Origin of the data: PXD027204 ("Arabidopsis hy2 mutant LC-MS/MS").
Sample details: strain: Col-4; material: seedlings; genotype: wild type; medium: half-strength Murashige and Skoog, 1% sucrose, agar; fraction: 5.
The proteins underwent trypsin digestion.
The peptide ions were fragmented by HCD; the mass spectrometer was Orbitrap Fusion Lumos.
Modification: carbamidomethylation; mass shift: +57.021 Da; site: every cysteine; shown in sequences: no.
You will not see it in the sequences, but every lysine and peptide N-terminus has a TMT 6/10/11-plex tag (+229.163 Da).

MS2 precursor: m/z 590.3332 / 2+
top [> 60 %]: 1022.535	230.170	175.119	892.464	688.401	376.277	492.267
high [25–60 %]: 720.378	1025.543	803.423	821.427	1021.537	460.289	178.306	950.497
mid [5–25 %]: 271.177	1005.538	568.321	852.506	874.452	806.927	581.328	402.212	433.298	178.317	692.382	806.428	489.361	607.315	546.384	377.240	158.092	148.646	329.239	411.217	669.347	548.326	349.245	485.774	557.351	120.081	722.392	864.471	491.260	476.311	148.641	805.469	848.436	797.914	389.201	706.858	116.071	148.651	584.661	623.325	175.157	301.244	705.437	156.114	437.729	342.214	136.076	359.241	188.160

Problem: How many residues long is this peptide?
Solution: The peptide has 8 residues.

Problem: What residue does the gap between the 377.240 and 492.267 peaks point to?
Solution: They sit 115.027 apart, and that matches aspartate (D) (residue mass 115.027).

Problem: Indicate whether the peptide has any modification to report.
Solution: Negative.

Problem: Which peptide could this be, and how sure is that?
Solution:
1. FDVETAIR [99%]

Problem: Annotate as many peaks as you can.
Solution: imm(F) 120.081; y1-NH3+ 158.092; y1+ 175.119; intact tag 230.170; y2-NH3+ 271.177; y3-NH3+ 342.214; a1+ 349.245; y3+ 359.241; b1+ 377.240; y4+ 460.289; b2+ 492.267; precursor-H2O++ 581.328; y6+ 688.401; a4+ 692.382; b4+ 720.378; y7+ 803.423; b5+ 821.427; a6+ 864.471; b6-H2O+ 874.452; b6+ 892.464